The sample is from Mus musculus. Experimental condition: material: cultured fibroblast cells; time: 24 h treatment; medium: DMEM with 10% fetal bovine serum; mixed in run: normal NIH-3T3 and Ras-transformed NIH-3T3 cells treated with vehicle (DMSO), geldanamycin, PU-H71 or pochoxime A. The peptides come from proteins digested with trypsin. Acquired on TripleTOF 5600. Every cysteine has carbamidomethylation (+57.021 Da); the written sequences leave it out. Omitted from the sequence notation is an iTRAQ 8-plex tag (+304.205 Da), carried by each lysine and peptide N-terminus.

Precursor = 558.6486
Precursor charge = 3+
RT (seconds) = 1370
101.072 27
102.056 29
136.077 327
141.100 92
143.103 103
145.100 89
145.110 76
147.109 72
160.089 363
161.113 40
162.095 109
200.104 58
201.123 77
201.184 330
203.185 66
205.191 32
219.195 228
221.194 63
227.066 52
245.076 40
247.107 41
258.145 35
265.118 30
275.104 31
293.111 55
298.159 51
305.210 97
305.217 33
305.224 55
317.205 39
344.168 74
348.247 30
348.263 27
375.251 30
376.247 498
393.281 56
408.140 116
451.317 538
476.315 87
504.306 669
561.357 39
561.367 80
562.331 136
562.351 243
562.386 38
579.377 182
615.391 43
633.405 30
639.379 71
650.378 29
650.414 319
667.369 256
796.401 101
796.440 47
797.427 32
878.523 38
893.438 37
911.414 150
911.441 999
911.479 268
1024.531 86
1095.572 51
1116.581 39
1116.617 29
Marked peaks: b5+ (911.441); b2+ (504.306); y1+ (451.317); b1+ (376.247); imm Y (136.077); y3+ (650.414); b3+ (667.369); y2-NH3+ (562.351); y2+ (579.377); internal YED (408.140); b4+ (796.401); intact tag (305.210); a2+ (476.315); b6+ (1024.531); y2-H2O+ (561.367); a3+ (639.379); internal AQ (200.104); internal YE (293.111); internal ED-H2O (227.066); b7+ (1095.572); internal ED (245.076); y5+ (878.523); b5-H2O+ (893.438); internal YE-H2O (275.104); internal YE-CO (265.118); imm E (102.056); imm Q (101.072)
Best hit: AQYEDIAQK (0.99)
Mods: only the fixed ones
Elemental formula: C60[13C]14H120N18[15N]2O23
Calculated monoisotopic mass: 1672.9246 Da
Cleavages seen: 8 of 8
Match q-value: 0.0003
Measured neutral mass: 1672.924 Da
Order not fixed by the main ion series: none